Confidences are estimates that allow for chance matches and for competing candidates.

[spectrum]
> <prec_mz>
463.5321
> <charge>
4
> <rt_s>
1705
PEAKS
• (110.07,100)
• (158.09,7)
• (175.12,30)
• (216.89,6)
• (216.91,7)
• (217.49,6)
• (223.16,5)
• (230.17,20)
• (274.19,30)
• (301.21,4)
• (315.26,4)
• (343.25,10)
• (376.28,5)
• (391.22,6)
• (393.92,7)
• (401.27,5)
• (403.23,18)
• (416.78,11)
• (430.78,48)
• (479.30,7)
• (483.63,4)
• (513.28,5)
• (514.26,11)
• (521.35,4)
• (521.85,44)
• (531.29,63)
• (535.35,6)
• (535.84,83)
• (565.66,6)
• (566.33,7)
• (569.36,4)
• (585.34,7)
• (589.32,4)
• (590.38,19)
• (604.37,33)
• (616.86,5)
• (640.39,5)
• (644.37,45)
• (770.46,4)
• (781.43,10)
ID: [TMT6plex]-IC[Carbamidomethyl]K[TMT6plex]PLHIQEVR
Reliability: 0.99
Other candidates: n/a
PTMs: a TMT 6/10/11-plex tag on the N-terminus, carbamidomethylation on C2 and a TMT 6/10/11-plex tag on K3
Molecular formula: C77[13C]8H145N21[15N]2O20S
Theoretical neutral mass: 1850.0966 Da
Precursor mass error: +1.5 ppm
Explained intensity: 76%
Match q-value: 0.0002
Protein: Acyl-CoA thioesterase 9 (Acot9, F7ETS0)
Species: Rattus norvegicus
Precursor neutral mass: 1850.099 Da
Order taken from the database: C2-K3
Peak annotations:
110.07 → immonium H
158.09 → y1-NH3
175.12 → y1
230.17 → tag ion
274.19 → y2
315.26 → a1
343.25 → b1
391.22 → y6++
403.23 → y3
430.78 → b3++
479.30 → b4++
483.63 → b8+++
513.28 → y4-H2O
514.26 → y4-NH3
531.29 → y4
535.84 → b5++
604.37 → b6++
644.37 → y5
781.43 → y6

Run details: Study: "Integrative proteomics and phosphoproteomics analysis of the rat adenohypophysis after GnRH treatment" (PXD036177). Source species: Rattus norvegicus. Recorded for this sample: material: adenohypophysis; multiplexed conditions: negative control and GnRH (gonadorelin) treated. The digesting enzyme was trypsin. Instrument and fragmentation method: Q Exactive HF, HCD.